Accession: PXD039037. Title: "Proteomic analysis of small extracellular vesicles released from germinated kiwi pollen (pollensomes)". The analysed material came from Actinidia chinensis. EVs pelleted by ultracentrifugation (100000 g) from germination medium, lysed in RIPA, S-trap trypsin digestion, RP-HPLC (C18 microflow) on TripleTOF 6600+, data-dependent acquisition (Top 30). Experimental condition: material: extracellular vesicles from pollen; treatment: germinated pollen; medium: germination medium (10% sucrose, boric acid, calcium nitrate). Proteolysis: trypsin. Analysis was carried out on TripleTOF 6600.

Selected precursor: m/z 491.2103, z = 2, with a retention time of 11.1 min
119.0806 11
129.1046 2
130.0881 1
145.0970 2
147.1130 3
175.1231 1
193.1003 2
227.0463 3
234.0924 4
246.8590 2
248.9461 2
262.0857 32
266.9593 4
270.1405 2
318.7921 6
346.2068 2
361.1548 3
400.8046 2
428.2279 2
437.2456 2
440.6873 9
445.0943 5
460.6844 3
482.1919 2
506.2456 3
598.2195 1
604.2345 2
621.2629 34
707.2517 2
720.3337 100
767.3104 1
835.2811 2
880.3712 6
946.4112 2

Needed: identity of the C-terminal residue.
The residue is lysine (K).

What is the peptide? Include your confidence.
TC(cam)VDC(cam)AQK, probability 99%

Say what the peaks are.
- 130.0881: y1-NH3
- 147.1130: y1
- 234.0924: a2
- 262.0857: b2
- 346.2068: y3
- 361.1548: b3
- 440.6873: y7^2
- 506.2456: y4
- 604.2345: y5-NH3
- 621.2629: y5
- 707.2517: b6
- 720.3337: y6
- 880.3712: y7

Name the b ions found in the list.
b2, b3 and b6.

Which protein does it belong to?
ADP-ribosylation factor GTPase-activating protein (CEY00_Acc08576, A0A2R6R869), residues 18 to 25; number of other genes with the same peptide: 1.

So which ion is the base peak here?
The ion observed at m/z 720.3337 is y6. It represents the last 6 residues (VDCAQK), charge 1+.